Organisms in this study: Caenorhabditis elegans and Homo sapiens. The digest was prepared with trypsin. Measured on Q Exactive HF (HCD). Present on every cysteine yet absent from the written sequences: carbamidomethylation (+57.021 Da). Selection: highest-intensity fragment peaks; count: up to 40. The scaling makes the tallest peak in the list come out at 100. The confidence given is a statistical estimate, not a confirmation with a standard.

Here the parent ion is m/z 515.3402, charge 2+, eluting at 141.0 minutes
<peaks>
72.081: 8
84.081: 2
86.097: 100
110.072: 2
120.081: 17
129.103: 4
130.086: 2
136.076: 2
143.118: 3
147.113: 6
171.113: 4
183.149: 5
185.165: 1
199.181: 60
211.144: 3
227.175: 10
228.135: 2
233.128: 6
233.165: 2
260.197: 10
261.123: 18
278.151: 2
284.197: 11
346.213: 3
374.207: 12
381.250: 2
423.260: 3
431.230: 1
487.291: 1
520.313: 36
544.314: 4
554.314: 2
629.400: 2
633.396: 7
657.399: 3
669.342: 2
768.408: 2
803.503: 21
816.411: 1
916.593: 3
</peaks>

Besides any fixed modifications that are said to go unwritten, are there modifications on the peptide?
Modifications to report: none.

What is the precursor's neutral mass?
By the relation M = (m/z − 1.00728) × 2, M is 1028.666 Da.

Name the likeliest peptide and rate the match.
IIGILPYIK (very high)

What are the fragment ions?
Imm-K-NH3 = 84.081 | Imm-L/I = 86.097 | y1-H2O+ = 129.103 | y1-NH3+ = 130.086 | Imm-Y = 136.076 | internal-IG-CO = 143.118 | y1+ = 147.113 | internal-IG = 171.113 | internal-LP-CO = 183.149 | a2+ = 199.181 | internal-LP = 211.144 | b2+ = 227.175 | internal-PY-CO = 233.128 | y2+ = 260.197 | internal-PY = 261.123 | b3+ = 284.197 | internal-LPY = 374.207 | internal-GILP = 381.250 | y3+ = 423.260 | internal-ILPY = 487.291 | y4+ = 520.313 | y5+ = 633.396 | y7+ = 803.503 | y8+ = 916.593

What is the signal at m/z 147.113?
The identity of the m/z 147.113 peak is y1+: the last residue (K), charge 1+.

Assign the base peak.
The peak at m/z 86.097 is Imm-L/I: the immonium ion of leucine or isoleucine.